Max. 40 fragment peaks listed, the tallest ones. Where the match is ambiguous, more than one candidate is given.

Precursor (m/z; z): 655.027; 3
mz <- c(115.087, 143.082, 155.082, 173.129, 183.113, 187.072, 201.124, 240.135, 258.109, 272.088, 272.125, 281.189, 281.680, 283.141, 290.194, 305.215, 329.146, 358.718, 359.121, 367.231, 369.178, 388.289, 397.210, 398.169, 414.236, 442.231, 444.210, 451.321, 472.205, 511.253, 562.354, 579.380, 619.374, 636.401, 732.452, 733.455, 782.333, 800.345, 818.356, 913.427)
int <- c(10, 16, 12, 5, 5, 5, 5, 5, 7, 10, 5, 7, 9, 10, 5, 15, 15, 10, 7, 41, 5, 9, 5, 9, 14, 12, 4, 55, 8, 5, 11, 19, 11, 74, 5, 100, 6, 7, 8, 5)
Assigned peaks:
* 115.087 = a2
* 143.082 = b2
* 155.082 = internal PG
* 173.129 = internal IS-CO
* 183.113 = internal IS-H2O
* 187.072 = internal EG
* 201.124 = internal IS
* 258.109 = internal AEG
* 272.125 = b3
* 281.680 = y2-NH3 2+
* 283.141 = internal PGQ
* 290.194 = y2 2+
* 305.215 = cleaved tag
* 329.146 = b4
* 358.718 = y4-NH3 2+
* 367.231 = y4 2+
* 414.236 = a5
* 442.231 = b5
* 451.321 = y1
* 511.253 = b6-H2O
* 562.354 = y2-NH3
* 579.380 = y2
* 619.374 = y3-NH3
* 636.401 = y3
* 733.455 = y4
* 800.345 = b9-H2O
* 818.356 = b9
* 913.427 = b10-H2O
Leading candidate: AAEGISSDSLLSVPGQK[TMTpro]
Certainty: confident, 99%
Competing matches: none close
Formula: C78[13C]7H144N20[15N]2O30 | Calculated monoisotopic mass: 1962.0594 Da | Backbone bonds with an ion: 9 of 16 | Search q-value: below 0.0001 | Protein: DmX-like protein 2 (Dmxl2, Q8BPN8)

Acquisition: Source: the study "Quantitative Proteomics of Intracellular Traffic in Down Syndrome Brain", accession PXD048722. Derived from Mus musculus. Recorded for this sample: strain: Ts65Dn x B6C3F1 offspring; material: cerebral cortex synaptic fraction; extract: Triton-insoluble synaptic fraction. Proteins were proteolysed with trypsin. Spectra were acquired on Orbitrap Fusion.